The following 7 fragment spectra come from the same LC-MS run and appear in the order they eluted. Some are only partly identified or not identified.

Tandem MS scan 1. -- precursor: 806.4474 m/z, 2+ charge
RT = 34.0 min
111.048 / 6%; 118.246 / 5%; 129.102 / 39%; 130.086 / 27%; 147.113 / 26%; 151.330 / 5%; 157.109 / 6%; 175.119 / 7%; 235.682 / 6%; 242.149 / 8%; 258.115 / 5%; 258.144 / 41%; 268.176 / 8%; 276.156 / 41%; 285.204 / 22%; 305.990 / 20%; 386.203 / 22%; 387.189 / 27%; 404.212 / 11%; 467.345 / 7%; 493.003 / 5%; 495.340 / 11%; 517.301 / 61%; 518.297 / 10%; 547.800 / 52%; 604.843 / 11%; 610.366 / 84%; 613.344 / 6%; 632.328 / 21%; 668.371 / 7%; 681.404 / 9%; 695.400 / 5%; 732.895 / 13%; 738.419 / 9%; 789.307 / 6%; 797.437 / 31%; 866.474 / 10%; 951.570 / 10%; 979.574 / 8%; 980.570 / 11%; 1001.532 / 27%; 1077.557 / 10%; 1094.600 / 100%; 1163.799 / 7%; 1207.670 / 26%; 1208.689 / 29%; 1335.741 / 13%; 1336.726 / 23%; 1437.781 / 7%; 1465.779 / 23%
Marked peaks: y1 (147.113), y2 (276.156), y3 (404.212), y4 (517.301), y5 (632.328), y9 (1001.532), b2 (285.204), b4 (495.340), b5 (610.366), b6 (681.404), b7 (738.419), b8 (866.474), b9 (979.574), b10 (1094.600), b10^2+ (547.800), b11 (1207.670), b12 (1335.741), b12^2+ (668.371), b13^2+ (732.895), y1-18 (129.102), y1-17 (130.086), y2-18 (258.144), y3-18 (386.203), y3-17 (387.189), y13-17 (1437.781), b2-17 (268.176), b10-17 (1077.557), a4 (467.345), a9 (951.570), precursor-17^2+ (797.437), QL internal (242.149), b9 isotope (980.570)
Top candidate: RKPIDAGQLDLQEK with an M+1 precursor
Confidence: firm
Monoisotopic mass: 1609.8788 Da
Share of listed intensity explained: 81%
Cleavages seen: 11 of 13
Precursor neutral mass: 1610.880 Da (M+1 peak)

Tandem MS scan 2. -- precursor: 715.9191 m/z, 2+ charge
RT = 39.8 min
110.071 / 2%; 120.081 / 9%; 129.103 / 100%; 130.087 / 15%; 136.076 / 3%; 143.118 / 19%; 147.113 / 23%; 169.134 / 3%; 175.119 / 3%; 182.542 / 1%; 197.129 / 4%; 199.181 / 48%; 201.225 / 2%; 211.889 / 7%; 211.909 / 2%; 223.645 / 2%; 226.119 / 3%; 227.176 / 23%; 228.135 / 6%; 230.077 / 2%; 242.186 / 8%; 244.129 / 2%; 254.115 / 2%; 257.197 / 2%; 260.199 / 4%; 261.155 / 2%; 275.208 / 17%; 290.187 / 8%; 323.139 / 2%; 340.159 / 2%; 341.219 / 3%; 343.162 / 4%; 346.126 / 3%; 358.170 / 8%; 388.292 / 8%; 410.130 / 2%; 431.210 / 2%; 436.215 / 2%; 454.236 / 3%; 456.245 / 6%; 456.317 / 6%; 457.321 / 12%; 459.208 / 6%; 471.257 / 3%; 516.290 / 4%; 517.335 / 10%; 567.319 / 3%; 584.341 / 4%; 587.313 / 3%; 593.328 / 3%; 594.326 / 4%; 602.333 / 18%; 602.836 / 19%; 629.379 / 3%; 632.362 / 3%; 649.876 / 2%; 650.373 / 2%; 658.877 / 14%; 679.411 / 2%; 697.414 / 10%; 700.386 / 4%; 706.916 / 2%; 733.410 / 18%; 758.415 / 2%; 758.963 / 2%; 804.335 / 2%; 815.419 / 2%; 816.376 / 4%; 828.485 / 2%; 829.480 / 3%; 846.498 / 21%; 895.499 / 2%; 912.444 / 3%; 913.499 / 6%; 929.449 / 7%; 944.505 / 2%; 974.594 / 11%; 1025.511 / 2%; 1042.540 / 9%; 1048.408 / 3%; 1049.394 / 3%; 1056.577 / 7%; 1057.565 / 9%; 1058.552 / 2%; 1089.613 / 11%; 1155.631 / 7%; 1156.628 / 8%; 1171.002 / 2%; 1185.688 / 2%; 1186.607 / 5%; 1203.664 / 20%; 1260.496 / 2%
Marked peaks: y1 (147.113), y2 (275.208), y3 (388.292), y4 (517.335), y5 (632.362), y6 (733.410), y7 (846.498), y8 (974.594), y9 (1089.613), y10 (1203.664), y10^2+ (602.333), y11^2+ (658.877), b2 (227.176), b3 (341.219), b4 (456.245), b5 (584.341), b8 (913.499), b9 (1042.540), b10 (1155.631), y1-18 (129.103), y1-17 (130.087), y2-18 (257.197), y7-18 (828.485), y10-18^2+ (593.328), y11-18^2+ (649.876), b5-17 (567.319), b6-18 (679.411), b8-18 (895.499), b9-17 (1025.511), a2 (199.181), LN internal (228.135), ND internal (230.077), KL internal (242.186), DK internal (244.129), LND internal (343.162), TDE internal (346.126), NDK internal (358.170), LTDE internal (459.208), LNDK internal (471.257), y10^2+ isotope (602.836), y11-18^2+ isotope (650.373), b10 isotope (1156.628)
Top candidate: ILNDKLTDELKK with an M+1 precursor
Confidence: firm
Monoisotopic mass: 1428.8188 Da
Share of listed intensity explained: 71%
Cleavages seen: 11 of 11
Precursor neutral mass: 1429.824 Da (M+1 peak)

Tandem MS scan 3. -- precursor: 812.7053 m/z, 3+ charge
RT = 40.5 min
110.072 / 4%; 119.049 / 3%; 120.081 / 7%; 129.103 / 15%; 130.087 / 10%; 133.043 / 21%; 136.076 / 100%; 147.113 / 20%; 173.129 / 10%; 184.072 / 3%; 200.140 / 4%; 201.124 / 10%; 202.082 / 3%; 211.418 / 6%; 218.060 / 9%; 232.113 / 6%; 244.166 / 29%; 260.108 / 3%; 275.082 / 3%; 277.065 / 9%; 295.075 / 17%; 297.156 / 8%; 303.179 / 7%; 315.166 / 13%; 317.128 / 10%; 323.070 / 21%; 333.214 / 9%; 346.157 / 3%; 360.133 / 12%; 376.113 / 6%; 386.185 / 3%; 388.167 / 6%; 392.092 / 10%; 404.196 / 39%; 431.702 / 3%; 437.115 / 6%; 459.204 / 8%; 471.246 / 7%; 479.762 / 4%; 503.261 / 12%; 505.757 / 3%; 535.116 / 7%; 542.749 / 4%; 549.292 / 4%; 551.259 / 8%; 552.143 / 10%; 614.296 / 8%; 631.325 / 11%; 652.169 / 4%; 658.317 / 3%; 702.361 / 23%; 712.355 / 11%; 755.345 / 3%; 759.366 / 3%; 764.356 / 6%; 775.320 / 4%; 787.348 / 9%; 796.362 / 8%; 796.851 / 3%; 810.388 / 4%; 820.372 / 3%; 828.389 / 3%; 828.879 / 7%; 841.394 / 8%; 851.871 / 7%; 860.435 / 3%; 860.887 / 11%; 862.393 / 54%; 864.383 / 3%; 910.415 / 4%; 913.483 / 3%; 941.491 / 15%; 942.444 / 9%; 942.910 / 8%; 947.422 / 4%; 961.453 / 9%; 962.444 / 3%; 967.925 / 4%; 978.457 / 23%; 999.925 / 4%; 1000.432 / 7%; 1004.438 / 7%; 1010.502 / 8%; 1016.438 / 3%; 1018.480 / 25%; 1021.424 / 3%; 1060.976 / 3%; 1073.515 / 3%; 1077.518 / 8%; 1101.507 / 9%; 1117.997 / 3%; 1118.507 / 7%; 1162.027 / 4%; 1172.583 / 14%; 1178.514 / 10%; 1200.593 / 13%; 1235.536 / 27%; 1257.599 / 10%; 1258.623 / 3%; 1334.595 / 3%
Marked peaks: y1 (147.113), y2 (244.166), y3 (404.196), y4 (503.261), y5 (631.325), y6 (702.361), y7 (862.393), y7^2+ (431.702), y8 (961.453), y9 (1018.480), y10 (1178.514), y11 (1235.536), y12 (1334.595), y17^2+ (1004.438), y18^2+ (1060.976), y19^2+ (1117.997), b2 (201.124), b3 (315.166), b8 (941.491), b8^2+ (471.246), b9 (1101.507), b9^2+ (551.259), b10 (1200.593), b11 (1257.599), y1-18 (129.103), y1-17 (130.087), y3-18 (386.185), y5-17 (614.296), b3-18 (297.156), b9-17^2+ (542.749), a2 (173.129), a8 (913.483), a9 (1073.515), a10 (1172.583), SN-18 internal (184.072), SN internal (202.082), GC(cam) internal (218.060), C(cam)V-28 internal (232.113), C(cam)V internal (260.108), GC(cam)G internal (275.082), C(cam)VG internal (317.128), C(cam)AQ internal (360.133), QC(cam)V internal (388.167), VC(cam)AQ internal (459.204), imm(C(cam)) (133.043), y19^2+ isotope (1118.507)
Top candidate: LSNIDRNQC(cam)VGC(cam)GVC(cam)AQVC(cam)PK with an M+1 precursor
Confidence: firm
Monoisotopic mass: 2434.0974 Da
Share of listed intensity explained: 55%
Cleavages seen: 16 of 20
Precursor neutral mass: 2435.094 Da (M+1 peak)

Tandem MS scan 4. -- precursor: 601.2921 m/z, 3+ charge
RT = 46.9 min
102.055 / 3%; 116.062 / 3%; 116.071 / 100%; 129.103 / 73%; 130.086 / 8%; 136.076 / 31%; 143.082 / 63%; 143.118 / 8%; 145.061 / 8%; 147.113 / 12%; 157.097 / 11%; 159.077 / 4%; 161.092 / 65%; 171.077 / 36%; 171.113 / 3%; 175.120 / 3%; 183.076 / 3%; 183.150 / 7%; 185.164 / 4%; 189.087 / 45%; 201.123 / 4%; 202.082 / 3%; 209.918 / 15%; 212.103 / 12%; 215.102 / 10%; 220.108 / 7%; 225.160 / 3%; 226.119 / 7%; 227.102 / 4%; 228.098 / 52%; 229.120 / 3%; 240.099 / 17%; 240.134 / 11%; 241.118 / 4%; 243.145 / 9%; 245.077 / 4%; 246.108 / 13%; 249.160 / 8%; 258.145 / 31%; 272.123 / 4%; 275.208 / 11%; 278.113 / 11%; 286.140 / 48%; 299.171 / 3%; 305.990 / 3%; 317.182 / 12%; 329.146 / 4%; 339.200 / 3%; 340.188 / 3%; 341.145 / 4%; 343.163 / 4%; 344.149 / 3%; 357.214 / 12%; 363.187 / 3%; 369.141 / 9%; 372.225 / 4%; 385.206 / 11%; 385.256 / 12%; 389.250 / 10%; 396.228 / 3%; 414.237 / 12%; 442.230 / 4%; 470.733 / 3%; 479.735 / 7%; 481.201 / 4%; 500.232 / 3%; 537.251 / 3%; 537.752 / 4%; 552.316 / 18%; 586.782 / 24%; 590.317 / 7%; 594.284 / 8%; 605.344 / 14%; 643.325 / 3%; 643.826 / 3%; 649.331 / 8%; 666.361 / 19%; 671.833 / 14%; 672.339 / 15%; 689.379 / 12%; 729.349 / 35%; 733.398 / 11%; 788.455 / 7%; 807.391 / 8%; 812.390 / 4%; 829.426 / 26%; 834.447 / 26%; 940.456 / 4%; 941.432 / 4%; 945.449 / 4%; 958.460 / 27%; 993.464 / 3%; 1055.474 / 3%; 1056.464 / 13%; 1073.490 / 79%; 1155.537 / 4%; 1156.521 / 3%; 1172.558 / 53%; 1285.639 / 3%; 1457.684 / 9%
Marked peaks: y1 (147.113), y2 (275.208), y3 (389.250), y4 (552.316), y5 (666.361), y6 (829.426), y7 (958.460), y7^2+ (479.735), y8 (1073.490), y8^2+ (537.251), y9 (1172.558), y9^2+ (586.782), y10 (1285.639), y10^2+ (643.325), y11^2+ (671.833), y12 (1457.684), y12^2+ (729.349), y14^2+ (807.391), b2 (189.087), b3 (246.108), y1-18 (129.103), y1-17 (130.086), y3-17 (372.225), y5-17 (649.331), y6-17 (812.390), y7-18 (940.456), y7-17 (941.432), y7-18^2+ (470.733), y8-18 (1055.474), y8-17 (1056.464), y9-17 (1155.537), b2-18 (171.077), b3-18 (228.098), a2 (161.092), GI-28 internal (143.118), GV internal (157.097), TG internal (159.077), GI internal (171.113), VN(deam) internal (215.102), TGV-18 internal (240.134), NK internal (243.145), DE internal (245.077), TGV internal (258.145), GVN(deam) internal (272.123), YN internal (278.113), N(deam)GI internal (286.140), GVN(deam)G internal (329.146), VN(deam)GI internal (385.206), imm(E) (102.055), imm(Y) (136.076), y8^2+ isotope (537.752), y10^2+ isotope (643.826), y11^2+ isotope (672.339)
Top candidate: STGVN(deam)GIVDEYNYNKK
Confidence: good
Monoisotopic mass: 1800.8530 Da
Share of listed intensity explained: 66%
Cleavages seen: 14 of 15
Precursor neutral mass: 1800.854 Da

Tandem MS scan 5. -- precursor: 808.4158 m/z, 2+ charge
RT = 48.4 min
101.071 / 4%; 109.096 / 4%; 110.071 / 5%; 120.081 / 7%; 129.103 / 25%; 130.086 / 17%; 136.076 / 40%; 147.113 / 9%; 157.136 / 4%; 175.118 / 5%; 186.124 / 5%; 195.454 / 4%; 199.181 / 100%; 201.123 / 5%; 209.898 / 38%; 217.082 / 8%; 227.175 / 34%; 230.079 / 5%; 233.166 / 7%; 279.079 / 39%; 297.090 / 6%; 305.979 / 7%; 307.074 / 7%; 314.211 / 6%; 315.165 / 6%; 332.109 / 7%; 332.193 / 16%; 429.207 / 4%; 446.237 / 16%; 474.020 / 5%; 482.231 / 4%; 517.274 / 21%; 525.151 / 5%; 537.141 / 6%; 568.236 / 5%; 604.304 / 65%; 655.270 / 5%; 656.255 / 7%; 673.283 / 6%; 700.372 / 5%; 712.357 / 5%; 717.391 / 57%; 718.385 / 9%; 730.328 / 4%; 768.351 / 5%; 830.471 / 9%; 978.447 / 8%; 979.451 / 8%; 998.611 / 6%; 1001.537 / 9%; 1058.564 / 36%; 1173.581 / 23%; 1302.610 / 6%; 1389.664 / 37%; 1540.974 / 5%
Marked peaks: y1 (147.113), y3 (332.193), y4 (446.237), y5 (517.274), y6 (604.304), y7 (717.391), y8 (830.471), y10 (1001.537), y11 (1058.564), y12 (1173.581), y13 (1302.610), y14 (1389.664), b2 (227.175), b3 (314.211), y1-18 (129.103), y1-17 (130.086), y2-18 (186.124), y3-17 (315.165), y4-17 (429.207), y7-17 (700.372), b8-18 (768.351), a2 (199.181), IS internal (201.123), SE internal (217.082), N(deam)GG internal (230.079), SEN(deam) internal (332.109), imm(Q) (101.071)
Top candidate: IISEN(deam)GGNILSANQGK
Confidence: firm
Monoisotopic mass: 1614.8213 Da
Share of listed intensity explained: 68%
Cleavages seen: 12 of 15
Precursor neutral mass: 1614.817 Da

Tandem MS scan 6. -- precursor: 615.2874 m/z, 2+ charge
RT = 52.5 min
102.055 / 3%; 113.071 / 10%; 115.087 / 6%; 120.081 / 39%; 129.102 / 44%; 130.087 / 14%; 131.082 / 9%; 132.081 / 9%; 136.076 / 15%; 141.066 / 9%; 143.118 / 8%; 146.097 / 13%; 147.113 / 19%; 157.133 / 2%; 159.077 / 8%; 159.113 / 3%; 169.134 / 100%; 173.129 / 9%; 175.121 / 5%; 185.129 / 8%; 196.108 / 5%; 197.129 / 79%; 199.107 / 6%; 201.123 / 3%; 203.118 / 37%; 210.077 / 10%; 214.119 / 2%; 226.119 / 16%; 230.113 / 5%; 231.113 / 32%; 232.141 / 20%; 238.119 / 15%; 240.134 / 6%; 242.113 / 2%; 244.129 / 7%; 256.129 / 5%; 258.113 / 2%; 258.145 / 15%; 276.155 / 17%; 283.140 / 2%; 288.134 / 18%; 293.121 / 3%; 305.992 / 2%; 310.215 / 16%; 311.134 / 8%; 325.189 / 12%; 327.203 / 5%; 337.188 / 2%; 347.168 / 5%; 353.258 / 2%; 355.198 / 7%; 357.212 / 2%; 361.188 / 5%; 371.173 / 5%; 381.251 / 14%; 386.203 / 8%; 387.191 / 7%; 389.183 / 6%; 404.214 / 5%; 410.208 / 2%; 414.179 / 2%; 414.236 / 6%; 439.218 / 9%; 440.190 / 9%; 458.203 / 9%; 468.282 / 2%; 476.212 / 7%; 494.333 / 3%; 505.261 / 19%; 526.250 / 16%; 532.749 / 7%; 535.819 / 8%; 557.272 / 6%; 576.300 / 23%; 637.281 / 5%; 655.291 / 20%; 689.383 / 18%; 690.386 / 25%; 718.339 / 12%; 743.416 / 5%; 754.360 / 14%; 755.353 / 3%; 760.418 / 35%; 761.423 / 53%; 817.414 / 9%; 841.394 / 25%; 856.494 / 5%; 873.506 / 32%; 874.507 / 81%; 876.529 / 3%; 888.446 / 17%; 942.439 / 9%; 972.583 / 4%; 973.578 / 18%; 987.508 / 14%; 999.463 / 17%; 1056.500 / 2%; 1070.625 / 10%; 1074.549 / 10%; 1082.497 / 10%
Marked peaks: y1 (147.113), y2 (276.155), y3 (439.218), y4 (526.250), y5 (655.291), y6 (754.360), y7 (841.394), y8 (942.439), y9 (999.463), b2 (231.113), b3 (288.134), b4 (389.183), b5 (476.212), y1-18 (129.102), y1-17 (130.087), y2-18 (258.145), y5-18 (637.281), b4-18 (371.173), b5-18 (458.203), b6-18 (557.272), a1 (146.097), a2 (203.118), a4 (361.188), imm(E) (102.055), imm(F) (120.081), imm(Y) (136.076)
Top candidate: (+26)-FGGTSVESYEK
Confidence: fair
Precursor neutral mass: 1228.560 Da

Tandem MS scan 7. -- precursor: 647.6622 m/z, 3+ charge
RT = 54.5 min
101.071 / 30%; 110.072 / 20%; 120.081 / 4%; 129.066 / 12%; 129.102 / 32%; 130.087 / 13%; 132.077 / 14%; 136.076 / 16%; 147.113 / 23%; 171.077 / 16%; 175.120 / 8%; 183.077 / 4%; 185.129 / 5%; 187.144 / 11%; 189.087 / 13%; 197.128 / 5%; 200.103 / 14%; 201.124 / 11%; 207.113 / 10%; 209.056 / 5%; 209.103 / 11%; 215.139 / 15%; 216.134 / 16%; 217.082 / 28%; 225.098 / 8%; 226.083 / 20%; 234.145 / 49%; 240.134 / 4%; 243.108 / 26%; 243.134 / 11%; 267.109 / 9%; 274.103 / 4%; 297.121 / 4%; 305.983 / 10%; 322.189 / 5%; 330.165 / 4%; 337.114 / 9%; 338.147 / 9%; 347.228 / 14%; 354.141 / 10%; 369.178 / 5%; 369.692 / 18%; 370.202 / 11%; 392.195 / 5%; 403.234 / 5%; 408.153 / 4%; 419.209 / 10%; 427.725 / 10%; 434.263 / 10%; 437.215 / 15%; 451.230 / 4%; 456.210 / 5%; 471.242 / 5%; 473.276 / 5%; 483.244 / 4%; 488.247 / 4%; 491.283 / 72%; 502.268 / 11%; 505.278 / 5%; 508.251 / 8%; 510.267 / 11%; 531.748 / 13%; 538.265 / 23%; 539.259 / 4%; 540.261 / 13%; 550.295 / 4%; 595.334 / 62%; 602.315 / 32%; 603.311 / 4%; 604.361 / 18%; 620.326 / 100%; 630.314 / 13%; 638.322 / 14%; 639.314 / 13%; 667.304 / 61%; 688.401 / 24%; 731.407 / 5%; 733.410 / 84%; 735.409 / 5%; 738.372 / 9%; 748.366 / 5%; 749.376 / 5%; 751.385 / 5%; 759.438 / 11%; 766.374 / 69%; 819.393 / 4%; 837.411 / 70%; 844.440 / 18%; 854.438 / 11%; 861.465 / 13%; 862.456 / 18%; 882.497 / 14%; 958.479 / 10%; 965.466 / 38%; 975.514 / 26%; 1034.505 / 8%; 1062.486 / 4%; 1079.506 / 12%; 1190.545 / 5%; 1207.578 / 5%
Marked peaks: y1 (147.113), y2 (234.145), y3 (347.228), y4 (434.263), y5 (491.283), y6 (620.326), y7 (733.410), y8 (861.465), y9 (975.514), y16^2+ (862.456), b2 (217.082), b3 (330.165), b5 (538.265), b6 (667.304), b7 (766.374), b8 (837.411), b8^2+ (419.209), b9 (965.466), b9^2+ (483.244), b10 (1079.506), b10^2+ (540.261), b11 (1207.578), y1-18 (129.102), y1-17 (130.087), y2-18 (216.134), y5-18 (473.276), y6-18 (602.315), y8-17 (844.440), y9-17 (958.479), b7-18 (748.366), b8-18 (819.393), b10-17 (1062.486), b10-17^2+ (531.748), b11-17 (1190.545), a2 (189.087), a5 (510.267), a6 (639.314), IA internal (185.129), AQ internal (200.103), SL internal (201.124), AH internal (209.103), LE-28 internal (215.139), QN internal (243.108), LE internal (243.134), HE internal (267.109), EGS internal (274.103), IAH internal (322.189), AHE internal (338.147), DIAH internal (437.215), IAHE internal (451.230), imm(Q) (101.071), imm(H) (110.072), b7-18 isotope (749.376)
Top candidate: TDIAHEVAQNQLEGSLSK with an M+1 precursor
Confidence: firm
Monoisotopic mass: 1938.9647 Da
Share of listed intensity explained: 71%
Cleavages seen: 15 of 17
Precursor neutral mass: 1939.965 Da (M+1 peak)

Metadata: The sample material stems from Clostridioides difficile 630. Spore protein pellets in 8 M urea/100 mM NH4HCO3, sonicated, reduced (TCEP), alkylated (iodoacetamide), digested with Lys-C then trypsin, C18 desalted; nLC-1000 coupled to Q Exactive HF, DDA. The sample: strain: 630; material: spores; extract: total spore proteins, urea 8 M. enzyme=trypsin. Acquired on Q Exactive HF with HCD.